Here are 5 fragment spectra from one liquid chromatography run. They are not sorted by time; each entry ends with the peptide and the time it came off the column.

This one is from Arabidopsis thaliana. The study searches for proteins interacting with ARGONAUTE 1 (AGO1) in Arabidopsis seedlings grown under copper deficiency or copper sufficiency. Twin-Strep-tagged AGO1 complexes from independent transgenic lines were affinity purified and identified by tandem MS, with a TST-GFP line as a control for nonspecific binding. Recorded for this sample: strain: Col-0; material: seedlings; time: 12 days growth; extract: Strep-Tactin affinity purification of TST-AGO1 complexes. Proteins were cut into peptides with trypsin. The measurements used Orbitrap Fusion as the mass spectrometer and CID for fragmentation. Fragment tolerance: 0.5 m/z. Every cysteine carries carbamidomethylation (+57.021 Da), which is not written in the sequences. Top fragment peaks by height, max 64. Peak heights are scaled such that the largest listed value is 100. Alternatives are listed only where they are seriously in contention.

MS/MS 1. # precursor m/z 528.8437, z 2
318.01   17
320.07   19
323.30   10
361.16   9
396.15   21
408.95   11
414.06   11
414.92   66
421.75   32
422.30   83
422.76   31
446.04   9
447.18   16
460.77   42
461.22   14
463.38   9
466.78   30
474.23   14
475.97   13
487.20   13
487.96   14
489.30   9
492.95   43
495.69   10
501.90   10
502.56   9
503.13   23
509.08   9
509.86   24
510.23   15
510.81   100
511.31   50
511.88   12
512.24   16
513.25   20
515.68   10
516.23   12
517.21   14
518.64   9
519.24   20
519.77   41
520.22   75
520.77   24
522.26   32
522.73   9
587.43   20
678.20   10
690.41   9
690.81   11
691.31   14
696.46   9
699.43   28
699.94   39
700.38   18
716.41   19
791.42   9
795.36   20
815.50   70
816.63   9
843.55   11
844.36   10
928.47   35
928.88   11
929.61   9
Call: KLVELLSVR - secure, 99%
Peak annotations: 520.22 prec-H2O(2+) | 815.50 y(7) | 928.47 y(8) | 587.43 y(5) | 716.41 y(6) | 474.23 y(4) | 323.30 b(3)-H2O | 696.46 b(6) | 361.16 y(3) | 816.63 y(7) 13C
Elution time: 45.0 minutes

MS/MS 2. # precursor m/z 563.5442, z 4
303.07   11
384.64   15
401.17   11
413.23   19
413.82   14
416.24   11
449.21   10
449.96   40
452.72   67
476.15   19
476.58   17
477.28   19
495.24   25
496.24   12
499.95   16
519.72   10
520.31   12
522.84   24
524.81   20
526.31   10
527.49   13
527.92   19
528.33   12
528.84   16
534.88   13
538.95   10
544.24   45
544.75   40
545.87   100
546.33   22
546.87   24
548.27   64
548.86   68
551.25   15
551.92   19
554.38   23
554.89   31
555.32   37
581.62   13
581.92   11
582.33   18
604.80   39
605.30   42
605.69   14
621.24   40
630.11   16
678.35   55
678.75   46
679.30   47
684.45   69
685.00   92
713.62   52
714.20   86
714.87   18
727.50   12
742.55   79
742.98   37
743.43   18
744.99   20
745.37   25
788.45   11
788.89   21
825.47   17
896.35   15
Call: LSYEQFGAFLGNVKDLNAHK - secure, 99%
Peak annotations: 714.20 y(13)(2+) or b(13)(2+) | 742.55 y(14)(2+) | 684.45 y(18)(3+) | 452.72 y(12)(3+) | 548.27 y(10)(2+) | 678.35 y(12)(2+) | 605.30 y(11)(2+) | 621.24 b(5) | 582.33 y(5) | 825.47 y(7) or b(7) | 896.35 b(8)
Elution time: 60.7 minutes

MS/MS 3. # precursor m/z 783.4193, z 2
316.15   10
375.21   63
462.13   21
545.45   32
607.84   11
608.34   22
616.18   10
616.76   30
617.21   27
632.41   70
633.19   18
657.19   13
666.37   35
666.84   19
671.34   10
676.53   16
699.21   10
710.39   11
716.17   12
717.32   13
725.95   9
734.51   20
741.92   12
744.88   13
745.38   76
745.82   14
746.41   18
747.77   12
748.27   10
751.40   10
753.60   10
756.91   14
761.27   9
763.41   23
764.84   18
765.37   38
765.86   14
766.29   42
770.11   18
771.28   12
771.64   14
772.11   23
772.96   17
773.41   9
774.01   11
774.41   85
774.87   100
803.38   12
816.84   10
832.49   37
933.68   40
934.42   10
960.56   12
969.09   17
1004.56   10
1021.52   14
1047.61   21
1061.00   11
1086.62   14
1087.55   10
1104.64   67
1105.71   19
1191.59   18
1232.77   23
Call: FSVQGNTSLSGISLR - secure, 99%
Peak annotations: 774.87 prec-H2O(2+) | 745.38 y(7) | 632.41 y(6) | 1104.64 y(11) | 375.21 y(3) | 933.68 y(9) | 832.49 y(8) | 666.37 y(13)(2+) | 545.45 y(5) | 1232.77 y(12) | 462.13 b(4) | 1047.61 y(10) | 734.51 b(7) | 1105.71 y(11) 13C | 1191.59 b(12) | 1086.62 y(11)-H2O | 1021.52 b(10) | 717.32 b(7)-NH3 | 803.38 b(8)-H2O | 316.15 b(3)-H2O | 1004.56 b(10)-NH3 | 616.18 b(6)-NH3 | 934.42 b(9) | 1087.55 y(11)-H2O 13C
Elution time: 54.4 minutes

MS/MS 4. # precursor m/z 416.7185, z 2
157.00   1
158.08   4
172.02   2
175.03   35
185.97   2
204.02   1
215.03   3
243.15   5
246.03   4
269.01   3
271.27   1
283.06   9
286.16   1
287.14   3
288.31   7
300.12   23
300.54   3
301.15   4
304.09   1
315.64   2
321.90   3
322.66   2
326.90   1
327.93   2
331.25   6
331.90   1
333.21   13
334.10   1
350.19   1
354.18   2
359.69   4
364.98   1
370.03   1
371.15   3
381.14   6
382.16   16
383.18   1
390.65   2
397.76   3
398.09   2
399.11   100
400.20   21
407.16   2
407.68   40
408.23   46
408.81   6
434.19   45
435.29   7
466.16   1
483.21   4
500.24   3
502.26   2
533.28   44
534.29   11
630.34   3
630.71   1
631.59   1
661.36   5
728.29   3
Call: NGQVTSAR - secure, 99%
Peak annotations: 399.11 b(4) | 434.19 y(4) | 533.28 y(5) | 407.68 prec-H2O(2+) | 175.03 y(1) | 300.12 b(3) | 400.20 b(4) 13C | 382.16 b(4)-NH3 | 333.21 y(3) | 534.29 y(5) 13C | 283.06 b(3)-NH3 | 435.29 y(4) 13C | 381.14 b(4)-H2O | 331.25 y(6)(2+) | 661.36 y(6) | 359.69 y(7)(2+) | 483.21 b(5)-NH3 | 158.08 y(1)-NH3 | 246.03 y(2) | 500.24 b(5) | 371.15 a(4) | 172.02 b(2) | 383.18 b(4)-NH3 13C
Elution time: 17.2 minutes

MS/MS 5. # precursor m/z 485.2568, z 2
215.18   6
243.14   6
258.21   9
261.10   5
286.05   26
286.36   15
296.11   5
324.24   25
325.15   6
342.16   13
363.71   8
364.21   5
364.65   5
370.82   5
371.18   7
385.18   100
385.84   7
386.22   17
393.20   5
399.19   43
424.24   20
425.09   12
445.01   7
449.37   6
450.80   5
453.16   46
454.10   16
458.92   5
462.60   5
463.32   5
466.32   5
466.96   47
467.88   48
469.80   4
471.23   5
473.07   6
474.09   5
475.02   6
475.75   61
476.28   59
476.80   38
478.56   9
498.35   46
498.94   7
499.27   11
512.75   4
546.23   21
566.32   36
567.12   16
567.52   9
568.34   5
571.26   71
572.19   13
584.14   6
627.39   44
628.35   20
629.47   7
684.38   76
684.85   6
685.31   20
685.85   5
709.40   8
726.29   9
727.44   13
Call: DGLLFYNK - secure, 98%
Peak annotations: 684.38 y(5) | 571.26 y(4) | 476.28 prec-H2O(2+) | 399.19 b(4) | 286.05 b(3) | 546.23 b(5) | 424.24 y(3) | 286.36 y(4)(2+) | 572.19 y(4) 13C | 258.21 a(3) | 709.40 b(6) | 371.18 a(4) | 243.14 y(2)-H2O | 261.10 y(2)
Elution time: 54.1 minutes